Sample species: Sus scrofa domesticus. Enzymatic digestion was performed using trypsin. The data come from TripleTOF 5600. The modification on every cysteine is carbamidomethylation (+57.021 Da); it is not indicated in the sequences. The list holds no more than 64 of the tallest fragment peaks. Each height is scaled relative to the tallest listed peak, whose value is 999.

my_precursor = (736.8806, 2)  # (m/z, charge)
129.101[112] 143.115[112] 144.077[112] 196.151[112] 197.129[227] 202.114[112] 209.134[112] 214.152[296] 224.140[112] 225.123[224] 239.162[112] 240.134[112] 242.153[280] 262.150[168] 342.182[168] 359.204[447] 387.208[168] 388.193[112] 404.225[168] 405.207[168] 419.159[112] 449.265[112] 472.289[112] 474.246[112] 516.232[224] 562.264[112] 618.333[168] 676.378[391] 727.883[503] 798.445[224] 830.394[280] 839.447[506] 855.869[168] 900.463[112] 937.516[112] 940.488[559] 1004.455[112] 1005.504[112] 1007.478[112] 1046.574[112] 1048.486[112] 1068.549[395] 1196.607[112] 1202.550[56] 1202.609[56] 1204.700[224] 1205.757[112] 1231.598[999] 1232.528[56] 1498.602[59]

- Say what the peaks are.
  214.152 is a2+, 224.140 is b2-H2O+, 225.123 is b2-NH3+, 242.153 is b2+, 262.150 is y2+, 342.182 is y3-NH3+, 359.204 is y3+, 387.208 is b3-H2O+, 388.193 is b3-NH3+, 405.207 is b3+, 472.289 is y4+, 676.378 is y6+, 727.883 is parent-H2O++, 839.447 is y7+, 940.488 is y8+, 1068.549 is y9+, 1231.598 is y10+

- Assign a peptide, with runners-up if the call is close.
    QIYQTYGFIPSR | high